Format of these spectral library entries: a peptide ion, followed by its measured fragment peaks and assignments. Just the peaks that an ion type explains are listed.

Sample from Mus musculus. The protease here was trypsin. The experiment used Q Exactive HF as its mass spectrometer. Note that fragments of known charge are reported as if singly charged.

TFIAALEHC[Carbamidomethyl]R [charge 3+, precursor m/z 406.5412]
Peak: 86.096 / 999 L/I immonium
Peak: 110.071 / 101 H immonium
Peak: 112.086 / 47 R-NH3 immonium
Peak: 120.080 / 470 F immonium
Peak: 175.118 / 251 y1
Peak: 221.127 / 782 a2
Peak: 249.121 / 211 b2
Peak: 256.161 / 99 internal IAA
Peak: 335.146 / 51 y2
Peak: 384.186 / 44 y6-H2O²⁺
Peak: 393.186 / 46 y6²⁺
Peak: 472.207 / 158 y3
Peak: 601.248 / 188 y4
Peak: 714.324 / 75 y5
Peak: 785.363 / 110 y6
Peak: 856.402 / 205 y7
Probability: 99%

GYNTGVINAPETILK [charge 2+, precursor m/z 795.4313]
Peak: 129.102 / 203 y1-H2O
Peak: 136.075 / 681 Y immonium
Peak: 147.112 / 281 y1
Peak: 193.097 / 670 a2
Peak: 221.092 / 304 b2
Peak: 260.197 / 298 y2
Peak: 273.119 / 190 internal NTG
Peak: 310.140 / 238 internal PET-H2O
Peak: 328.150 / 254 internal PET
Peak: 373.281 / 141 y3
Peak: 412.183 / 118 internal NAPE
Peak: 441.235 / 156 internal PETI
Peak: 474.330 / 252 y4
Peak: 493.204 / 123 b5
Peak: 574.259 / 185 b6-H2O
Peak: 575.248 / 308 b6-NH3
Peak: 700.422 / 999 y6
Peak: 771.462 / 400 y7
Peak: 885.506 / 697 y8
Peak: 998.588 / 811 y9
Peak: 1097.655 / 174 y10
Peak: 1154.672 / 318 y11
Probability: 99%